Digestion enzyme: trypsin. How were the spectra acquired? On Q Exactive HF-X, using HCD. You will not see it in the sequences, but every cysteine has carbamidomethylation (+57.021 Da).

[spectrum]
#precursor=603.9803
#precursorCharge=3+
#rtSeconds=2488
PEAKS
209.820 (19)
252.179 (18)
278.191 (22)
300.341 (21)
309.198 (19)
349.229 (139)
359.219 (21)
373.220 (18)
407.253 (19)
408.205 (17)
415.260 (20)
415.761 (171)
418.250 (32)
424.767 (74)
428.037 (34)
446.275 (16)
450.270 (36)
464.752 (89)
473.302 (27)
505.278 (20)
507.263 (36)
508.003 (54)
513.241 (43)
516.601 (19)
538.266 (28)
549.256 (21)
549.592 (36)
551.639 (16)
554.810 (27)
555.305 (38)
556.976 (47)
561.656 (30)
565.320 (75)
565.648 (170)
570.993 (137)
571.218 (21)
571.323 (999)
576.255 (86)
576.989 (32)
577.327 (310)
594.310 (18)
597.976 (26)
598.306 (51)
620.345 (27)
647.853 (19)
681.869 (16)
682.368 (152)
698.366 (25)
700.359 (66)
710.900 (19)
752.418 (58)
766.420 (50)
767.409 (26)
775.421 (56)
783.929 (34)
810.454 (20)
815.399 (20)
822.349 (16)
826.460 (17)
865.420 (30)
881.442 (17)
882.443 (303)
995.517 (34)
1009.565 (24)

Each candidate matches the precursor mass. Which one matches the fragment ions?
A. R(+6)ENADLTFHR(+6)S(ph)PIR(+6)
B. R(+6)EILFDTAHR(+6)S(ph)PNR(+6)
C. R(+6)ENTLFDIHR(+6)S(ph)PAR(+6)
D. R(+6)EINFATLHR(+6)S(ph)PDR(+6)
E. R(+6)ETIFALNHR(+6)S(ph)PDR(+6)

Choice C, R(+6)ENTLFDIHR(+6)S(ph)PAR(+6). The matched b and y ions number 1 for A, 1 for B, 11 for C, 1 for D and 1 for E.

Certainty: 99%
Interpreted peaks: 252.179 y2 | 349.229 y3 | 359.219 y6-H3PO4²⁺ | 408.205 y6²⁺ | 415.761 y7-H3PO4²⁺ | 418.250 y4-H3PO4 | 464.752 y7²⁺ | 507.263 b4 | 513.241 internal FDIH | 571.323 precursor-H3PO4³⁺ | 597.976 precursor-H2O³⁺ | 598.306 precursor-NH3³⁺ | 620.345 b5 | 647.853 b10²⁺ | 682.368 b11-H3PO4²⁺ | 710.900 y12-H3PO4²⁺ | 766.420 b13-H3PO4²⁺ | 767.409 b6 | 775.421 y13-H3PO4²⁺ | 815.399 y6 | 865.420 b7-NH3 | 882.443 b7 | 995.517 b8